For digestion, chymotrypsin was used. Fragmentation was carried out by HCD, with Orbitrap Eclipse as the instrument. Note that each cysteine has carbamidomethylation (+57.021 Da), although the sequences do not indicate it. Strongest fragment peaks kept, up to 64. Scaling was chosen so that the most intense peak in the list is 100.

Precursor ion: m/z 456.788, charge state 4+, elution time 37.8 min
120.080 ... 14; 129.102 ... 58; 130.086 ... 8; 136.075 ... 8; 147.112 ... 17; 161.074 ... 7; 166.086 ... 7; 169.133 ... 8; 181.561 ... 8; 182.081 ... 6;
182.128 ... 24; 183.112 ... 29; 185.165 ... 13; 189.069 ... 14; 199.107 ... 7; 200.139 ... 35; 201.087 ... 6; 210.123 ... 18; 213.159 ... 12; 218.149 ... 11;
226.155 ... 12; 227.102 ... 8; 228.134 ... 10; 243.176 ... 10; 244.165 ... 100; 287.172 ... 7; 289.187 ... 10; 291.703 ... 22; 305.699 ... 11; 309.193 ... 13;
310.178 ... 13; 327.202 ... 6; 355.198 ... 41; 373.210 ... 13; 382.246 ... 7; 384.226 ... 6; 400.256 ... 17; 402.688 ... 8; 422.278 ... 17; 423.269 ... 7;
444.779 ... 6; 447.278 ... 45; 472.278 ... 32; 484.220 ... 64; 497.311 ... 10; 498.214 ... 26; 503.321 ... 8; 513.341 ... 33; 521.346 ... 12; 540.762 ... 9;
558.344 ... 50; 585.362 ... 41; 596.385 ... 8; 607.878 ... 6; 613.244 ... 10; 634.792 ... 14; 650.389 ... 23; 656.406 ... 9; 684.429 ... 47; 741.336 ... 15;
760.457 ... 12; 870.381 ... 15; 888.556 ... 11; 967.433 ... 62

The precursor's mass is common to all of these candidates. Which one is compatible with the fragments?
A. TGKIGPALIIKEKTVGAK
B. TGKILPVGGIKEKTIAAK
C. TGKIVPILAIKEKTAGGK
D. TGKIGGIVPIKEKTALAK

Candidate B. Matched b and y fragment ions: 5 for A, 14 for B, 5 for C and 9 for D.

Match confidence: high, 99%
Explained peaks: 129.102 is y1-H2O+ | 130.086 is y1-NH3+ | 147.112 is y1+ | 200.139 is y2-H2O+ | 218.149 is y2+ | 287.172 is b3+ | 289.187 is y3+ | 305.699 is b6++ | 382.246 is b4-H2O+ | 400.256 is b4+ | 444.779 is y8++ | 503.321 is y5+ | 513.341 is b5+ | 558.344 is y11++ | 607.878 is y12++ | 656.406 is y13++ | 760.457 is y7+ | 888.556 is y8+